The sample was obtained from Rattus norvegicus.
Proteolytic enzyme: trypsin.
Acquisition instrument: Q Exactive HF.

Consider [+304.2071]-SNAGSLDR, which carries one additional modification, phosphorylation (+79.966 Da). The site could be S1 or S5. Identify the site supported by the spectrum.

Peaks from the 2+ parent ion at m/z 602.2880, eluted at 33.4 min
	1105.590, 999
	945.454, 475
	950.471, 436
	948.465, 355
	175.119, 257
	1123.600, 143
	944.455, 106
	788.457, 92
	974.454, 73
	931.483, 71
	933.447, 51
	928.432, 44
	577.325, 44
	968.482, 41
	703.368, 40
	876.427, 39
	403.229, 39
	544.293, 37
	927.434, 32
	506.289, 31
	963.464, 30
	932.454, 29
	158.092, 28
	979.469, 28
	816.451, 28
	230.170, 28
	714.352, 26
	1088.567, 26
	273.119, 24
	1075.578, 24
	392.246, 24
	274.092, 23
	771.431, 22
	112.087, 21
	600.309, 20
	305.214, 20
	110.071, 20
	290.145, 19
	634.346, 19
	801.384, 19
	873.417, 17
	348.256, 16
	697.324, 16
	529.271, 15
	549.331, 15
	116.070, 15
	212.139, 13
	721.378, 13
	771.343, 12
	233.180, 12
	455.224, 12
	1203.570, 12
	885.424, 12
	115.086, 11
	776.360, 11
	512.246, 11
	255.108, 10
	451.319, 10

b_1 at 392.246, b_2 at 506.289 and b_3 at 577.325: consistent with S5, not with S1. The modification sits at S5, so the peptide is [+304.2071]-SNAGS[+79.9663]LDR.

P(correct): 0.99
Annotated peaks: 175.12: y_1, 931.48: b_7-H3PO4, 577.33: b_3, 703.37: b_5-H3PO4, 403.23: y_3, 506.29: b_2, 158.09: y_1-NH3, 816.45: b_6-H3PO4, 714.35: y_7-H3PO4, 273.12: y_2-NH3, 392.25: b_1, 112.09: imm(R-NH3), 600.31: y_6-H3PO4, 305.21: tag ion, 290.15: y_2, 634.35: b_4, 529.27: y_5-H3PO4, 549.33: a_3, 1203.57: p